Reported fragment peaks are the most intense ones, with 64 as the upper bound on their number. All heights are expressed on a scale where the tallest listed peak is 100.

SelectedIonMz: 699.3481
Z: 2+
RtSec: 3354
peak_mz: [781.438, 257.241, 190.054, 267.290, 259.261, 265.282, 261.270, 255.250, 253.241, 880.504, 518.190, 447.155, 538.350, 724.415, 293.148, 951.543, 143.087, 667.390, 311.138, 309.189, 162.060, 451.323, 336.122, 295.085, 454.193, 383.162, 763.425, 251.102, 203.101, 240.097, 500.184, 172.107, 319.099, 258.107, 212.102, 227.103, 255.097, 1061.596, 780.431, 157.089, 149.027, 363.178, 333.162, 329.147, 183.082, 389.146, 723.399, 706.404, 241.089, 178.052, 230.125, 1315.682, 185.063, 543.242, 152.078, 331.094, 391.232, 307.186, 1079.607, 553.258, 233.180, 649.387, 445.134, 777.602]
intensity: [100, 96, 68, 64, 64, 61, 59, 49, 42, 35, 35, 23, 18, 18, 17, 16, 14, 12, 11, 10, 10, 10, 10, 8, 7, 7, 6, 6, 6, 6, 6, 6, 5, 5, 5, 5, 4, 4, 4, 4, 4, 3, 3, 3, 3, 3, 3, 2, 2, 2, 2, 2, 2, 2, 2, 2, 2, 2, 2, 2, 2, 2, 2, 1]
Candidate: (+42.01)-M(+15.99)EQAVGGESK(+304.21)
Reliability: 0.99
Next best: none close
Modified residues: acetylation on the N-terminus, oxidation on M1 and a TMTpro tag on K10 | Molecular formula: C51[13C]7H97N13[15N]2O22S | Calculated monoisotopic mass: 1396.6829 Da | Bond coverage: 9 of 9 | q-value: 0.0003
Annotation: y1 = 451.323; y2 = 538.350; y3 = 667.390; y4 = 724.415; y5 = 781.438; y6 = 880.504; y7 = 951.543; y8 = 1079.607; b1 = 190.054; b2 = 319.099; b3 = 447.155; b4 = 518.190; y3-H2O = 649.387; y4-H2O = 706.404; y5-H2O = 763.425; y8-H2O = 1061.596; b2-CH4SO = 255.097; b4-CH4SO = 454.193; b4-H2O = 500.184; b5-CH4SO = 553.258; a1 = 162.060; int EQA = 329.147

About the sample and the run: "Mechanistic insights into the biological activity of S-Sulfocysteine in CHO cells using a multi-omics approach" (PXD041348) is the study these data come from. The sample originates from Cricetulus griseus. The digest was prepared with trypsin. Data acquired on timsTOF Pro.